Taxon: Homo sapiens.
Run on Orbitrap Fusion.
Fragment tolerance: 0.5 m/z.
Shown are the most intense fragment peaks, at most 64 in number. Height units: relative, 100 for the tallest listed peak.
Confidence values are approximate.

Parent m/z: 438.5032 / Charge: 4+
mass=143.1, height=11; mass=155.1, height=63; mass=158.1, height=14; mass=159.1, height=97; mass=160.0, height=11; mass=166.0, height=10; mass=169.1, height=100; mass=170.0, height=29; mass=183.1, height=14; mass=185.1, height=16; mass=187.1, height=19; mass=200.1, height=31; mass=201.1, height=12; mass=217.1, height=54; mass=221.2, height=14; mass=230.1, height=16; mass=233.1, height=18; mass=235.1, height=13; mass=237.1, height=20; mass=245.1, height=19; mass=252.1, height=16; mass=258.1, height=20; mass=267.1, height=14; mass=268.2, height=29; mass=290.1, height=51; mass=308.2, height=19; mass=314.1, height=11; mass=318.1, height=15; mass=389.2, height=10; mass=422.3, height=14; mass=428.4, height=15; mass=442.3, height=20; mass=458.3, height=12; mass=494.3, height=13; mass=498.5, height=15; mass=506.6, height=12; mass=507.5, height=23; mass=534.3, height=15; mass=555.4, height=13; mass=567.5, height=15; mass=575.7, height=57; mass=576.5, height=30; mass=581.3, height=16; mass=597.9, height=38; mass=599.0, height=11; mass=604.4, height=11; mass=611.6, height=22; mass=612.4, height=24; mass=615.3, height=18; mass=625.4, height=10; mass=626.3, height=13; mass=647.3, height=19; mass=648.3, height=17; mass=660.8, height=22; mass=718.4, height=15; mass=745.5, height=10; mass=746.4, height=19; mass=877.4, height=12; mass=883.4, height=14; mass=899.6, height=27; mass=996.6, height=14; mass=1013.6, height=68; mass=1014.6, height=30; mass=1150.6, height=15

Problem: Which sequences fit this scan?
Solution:
1. IMWAVHNGTR[Label:13C(6)15N(4)]PPLIK[Label:13C(6)15N(2)] (0.99)

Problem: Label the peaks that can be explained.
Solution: 155.1 (y1), 268.2 (y2), 422.3 (y7++), 899.6 (y8), 1013.6 (y9), 507.5 (y9++), 1150.6 (y10), 575.7 (y10++), 625.4 (y11++), 660.8 (y12++), 245.1 (b2), 996.6 (y9-NH3), 217.1 (a2), 159.1 (immonium W), 1014.6 (y9 isotope)

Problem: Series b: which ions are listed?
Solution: b2.

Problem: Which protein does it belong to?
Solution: Mitogen-activated protein kinase kinase kinase 7 (MAP3K7, O43318), residues 239 to 253.

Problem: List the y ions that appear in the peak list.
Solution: y1, y2, y7, y8, y9, y10, y11 and y12.